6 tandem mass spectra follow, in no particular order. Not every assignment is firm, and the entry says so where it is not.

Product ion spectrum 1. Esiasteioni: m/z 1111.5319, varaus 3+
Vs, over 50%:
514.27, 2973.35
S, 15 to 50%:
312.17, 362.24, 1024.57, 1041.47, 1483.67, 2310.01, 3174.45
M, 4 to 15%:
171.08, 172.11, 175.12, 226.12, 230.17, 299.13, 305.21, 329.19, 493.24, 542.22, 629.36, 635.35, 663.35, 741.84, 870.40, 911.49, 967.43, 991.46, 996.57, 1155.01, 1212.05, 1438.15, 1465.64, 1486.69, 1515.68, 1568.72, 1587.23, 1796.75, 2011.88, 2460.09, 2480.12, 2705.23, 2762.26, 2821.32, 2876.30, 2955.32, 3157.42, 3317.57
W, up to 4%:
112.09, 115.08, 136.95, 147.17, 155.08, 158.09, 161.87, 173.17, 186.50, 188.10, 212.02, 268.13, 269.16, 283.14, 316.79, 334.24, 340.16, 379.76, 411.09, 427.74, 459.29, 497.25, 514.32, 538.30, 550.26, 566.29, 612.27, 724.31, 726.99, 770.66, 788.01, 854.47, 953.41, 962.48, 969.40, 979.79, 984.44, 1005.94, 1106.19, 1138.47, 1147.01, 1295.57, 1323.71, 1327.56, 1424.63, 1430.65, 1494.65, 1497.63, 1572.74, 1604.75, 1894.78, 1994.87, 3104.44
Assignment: (tmtpro)-GPP(ox)GPQGLP(ox)GQP(ox)GTAGEP(ox)GRDGNPGSDGQPGR
Reliability: low, 40%
Competing matches: something unlisted (low, 60%)
Precursor neutral mass: 3331.574 Da
Annotated peaks:
ion	m/z
y5	514.27
b1	362.24
y11	1041.47
y3-NH3	312.17
b8	1024.57
y3	329.19
y9	870.40
b7	911.49
b4	629.36
y1	175.12
int. P(ox)GQ	299.13
tag ion	305.21
y24^2	1155.01
int. PP(ox)GPQ	493.24
y15^2	741.84
y15-NH3	1465.64
a8	996.57
int. PQ	226.12
y10-NH3	967.43
int. PGSDGQ	542.22
int. P(ox)G	171.08
a1	334.24
b6	854.47
y10	984.44
int. PP(ox)GPQG	550.26
y13-NH3	1295.57
int. GPQ	283.14
int. PP(ox)G	268.13
y21^2	1005.94
y5-NH3	497.25
b2	459.29
int. GP	155.08
int. GPQG	340.16
y6-NH3	612.27
int. P(ox)GPQGL	566.29
y1-NH3	158.09
imm(R-NH3)	112.09

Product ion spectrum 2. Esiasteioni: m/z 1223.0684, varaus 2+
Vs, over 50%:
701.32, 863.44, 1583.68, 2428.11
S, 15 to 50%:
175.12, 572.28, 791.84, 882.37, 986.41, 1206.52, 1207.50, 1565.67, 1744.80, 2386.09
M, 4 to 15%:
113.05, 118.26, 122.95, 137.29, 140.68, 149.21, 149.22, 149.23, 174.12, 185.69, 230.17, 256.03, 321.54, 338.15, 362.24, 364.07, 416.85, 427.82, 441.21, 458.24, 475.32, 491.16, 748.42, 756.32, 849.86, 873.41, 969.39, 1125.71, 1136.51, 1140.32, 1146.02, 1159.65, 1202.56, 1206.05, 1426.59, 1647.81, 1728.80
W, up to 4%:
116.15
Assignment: (tmtpro)-GISGEDGYRGYP(ox)GDEGGPGER
Reliability: moderate, 70%
Competing matches: something unlisted (very low, 30%)
Precursor neutral mass: 2444.122 Da
Annotated peaks:
ion	m/z
y7	701.32
b6	863.44
y6	572.28
y1	175.12
b14	1744.80
y10	986.41
y15^2	791.84
y4	458.24
y4-NH3	441.21
y10-NH3	969.39
b2	475.32
b1	362.24
b5	748.42

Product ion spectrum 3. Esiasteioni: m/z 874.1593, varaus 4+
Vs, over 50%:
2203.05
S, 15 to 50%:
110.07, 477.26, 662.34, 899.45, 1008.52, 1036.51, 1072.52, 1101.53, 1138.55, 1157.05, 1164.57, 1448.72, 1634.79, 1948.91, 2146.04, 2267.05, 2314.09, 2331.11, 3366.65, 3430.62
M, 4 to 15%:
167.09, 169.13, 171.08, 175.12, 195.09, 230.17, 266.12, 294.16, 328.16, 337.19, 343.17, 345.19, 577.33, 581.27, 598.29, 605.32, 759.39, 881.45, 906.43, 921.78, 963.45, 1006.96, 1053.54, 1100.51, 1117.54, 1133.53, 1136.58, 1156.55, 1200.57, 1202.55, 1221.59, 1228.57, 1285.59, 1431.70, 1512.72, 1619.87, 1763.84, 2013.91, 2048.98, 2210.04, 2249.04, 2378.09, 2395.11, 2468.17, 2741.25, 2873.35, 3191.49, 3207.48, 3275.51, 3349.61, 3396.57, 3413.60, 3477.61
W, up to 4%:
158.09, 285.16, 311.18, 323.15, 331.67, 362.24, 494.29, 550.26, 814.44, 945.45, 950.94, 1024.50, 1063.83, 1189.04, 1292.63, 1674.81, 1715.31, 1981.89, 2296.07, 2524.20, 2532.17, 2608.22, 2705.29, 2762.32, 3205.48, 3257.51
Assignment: (tmtpro)-GDQGPM(ox)GHQGPVGQEGEPGRP(ox)GSP(ox)GLP(ox)GM(ox)P(ox)GR
Reliability: very low, 30%
Competing matches: something unlisted (moderate, 70%)
Precursor neutral mass: 3492.608 Da
Annotated peaks:
ion	m/z
y23-CH4SO^2	1101.53
b4	662.34
y15-CH4SO	1448.72
b2	477.26
imm(H)	110.07
b7-CH4SO	899.45
y12-CH4SO	1138.55
b8-CH4SO	1036.51
y17-CH4SO	1634.79
a8	1072.52
y20-CH4SO	1948.91
b9-CH4SO	1164.57
b7	963.45
y15	1512.72
b3	605.32
b9	1228.57
y6-CH4SO	598.29
y3-NH3	328.16
b8	1100.51
y3	345.19
y1	175.12
b10-CH4SO	1221.59
y9-CH4SO	881.45
y23^2	1133.53
b6	906.43
b10	1285.59
y18-CH4SO	1763.84
b5	759.39
y20^2	1006.96
a3	577.33
y12	1202.55
a9	1200.57
y9	945.45
b1	362.24
int. GHQ	323.15
y26-CH4SO	2524.20
y1-NH3	158.09
y24-NH3^2	1189.04
int. VGQ	285.16
b17	1981.89
int. PGR	311.18

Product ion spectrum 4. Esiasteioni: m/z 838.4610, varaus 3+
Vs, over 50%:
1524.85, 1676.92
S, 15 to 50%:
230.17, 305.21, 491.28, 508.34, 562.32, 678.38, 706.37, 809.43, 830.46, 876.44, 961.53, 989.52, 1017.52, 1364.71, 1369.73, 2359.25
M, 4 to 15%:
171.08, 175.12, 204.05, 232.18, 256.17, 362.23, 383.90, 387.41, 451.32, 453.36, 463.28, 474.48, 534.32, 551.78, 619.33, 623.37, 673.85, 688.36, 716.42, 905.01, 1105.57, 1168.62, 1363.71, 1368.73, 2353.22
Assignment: (tmtpro)-GEAGSP(ox)GIP(ox)GP(ox)K(tmtpro)GEDGK(tmtpro)
Reliability: moderate, 75%
Competing matches: something unlisted (very low, 25%)
Precursor neutral mass: 2512.361 Da
Annotated peaks:
ion	m/z
y9	1524.85
b7	876.44
b5	706.37
y2	508.34
a8	961.53
b8	989.52
b2	491.28
y5	809.43
b3	562.32
tag ion	305.21
b4	619.33
b1	362.23
b5-H2O	688.36
y3	623.37
a2	463.28
a3	534.32
int. P(ox)G	171.08
int. P(ox)GP(ox)K(tmtpro)	716.42
y1	451.32

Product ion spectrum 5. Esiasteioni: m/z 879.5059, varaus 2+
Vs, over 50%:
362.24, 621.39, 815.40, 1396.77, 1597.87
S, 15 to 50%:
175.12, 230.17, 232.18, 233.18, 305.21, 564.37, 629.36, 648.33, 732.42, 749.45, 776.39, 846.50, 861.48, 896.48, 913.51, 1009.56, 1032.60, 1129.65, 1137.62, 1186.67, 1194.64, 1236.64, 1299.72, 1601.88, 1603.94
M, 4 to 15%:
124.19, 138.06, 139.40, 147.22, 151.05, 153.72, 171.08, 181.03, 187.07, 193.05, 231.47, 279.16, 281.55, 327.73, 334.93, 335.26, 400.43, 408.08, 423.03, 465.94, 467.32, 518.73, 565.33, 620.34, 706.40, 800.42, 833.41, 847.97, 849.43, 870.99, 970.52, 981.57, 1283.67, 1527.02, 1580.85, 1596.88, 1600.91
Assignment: (tmtpro)-GPP(ox)GPP(ox)GLQGP(ox)K(tmtpro)
Reliability: moderate, 75%
Competing matches: something unlisted (very low, 25%)
Precursor neutral mass: 1756.997 Da
Annotated peaks:
ion	m/z
y11	1396.77
b1	362.24
y3	621.39
y8	1129.65
tag ion	305.21
b4	629.36
y2	564.37
b9	1137.62
y7	1032.60
y10	1299.72
y9	1186.67
b8	1009.56
b10	1194.64
y4-NH3	732.42
y4	749.45
b7	896.48
a8	981.57
prec-NH3^2	870.99
y8^2	565.33
int. P(ox)G	171.08

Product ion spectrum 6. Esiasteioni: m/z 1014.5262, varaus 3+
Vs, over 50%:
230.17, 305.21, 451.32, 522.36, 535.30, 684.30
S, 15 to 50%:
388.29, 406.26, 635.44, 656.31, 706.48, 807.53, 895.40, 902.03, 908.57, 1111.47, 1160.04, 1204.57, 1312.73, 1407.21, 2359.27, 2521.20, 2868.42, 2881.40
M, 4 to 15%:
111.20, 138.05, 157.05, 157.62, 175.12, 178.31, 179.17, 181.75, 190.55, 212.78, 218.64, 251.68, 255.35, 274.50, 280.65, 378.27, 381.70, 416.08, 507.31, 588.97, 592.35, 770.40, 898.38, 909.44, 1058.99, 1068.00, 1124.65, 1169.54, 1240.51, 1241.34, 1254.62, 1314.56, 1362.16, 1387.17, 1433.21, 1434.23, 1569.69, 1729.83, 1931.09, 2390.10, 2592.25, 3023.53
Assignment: [+304.2071]-TEC[+45.9877]PNTN[+0.9840]EGK[+304.2071]STSETTALAK[+304.2071]
Reliability: high, 90%
Precursor neutral mass: 3040.557 Da
Annotated peaks:
ion	m/z
y1	451.32
y2	522.36
b3	684.30
b2	535.30
tag ion	305.21
y3	635.44
b7	1111.47
y4	706.48
b1	406.26
a3	656.31
b5	895.40
y6	908.57
y10	1312.73
y5	807.53
y13	1931.09
b10	1729.83
b17-NH3	2390.10
b14-NH3^2	1058.99
a1	378.27
b8	1240.51
a2	507.31
y8	1124.65

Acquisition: Taxon: Mus musculus. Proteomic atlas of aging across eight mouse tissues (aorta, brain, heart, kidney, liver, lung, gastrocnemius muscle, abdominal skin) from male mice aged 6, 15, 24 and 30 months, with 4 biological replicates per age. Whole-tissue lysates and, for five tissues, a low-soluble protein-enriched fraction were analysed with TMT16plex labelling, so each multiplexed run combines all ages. The protease used was trypsin. The peptides were measured on Orbitrap Fusion Lumos.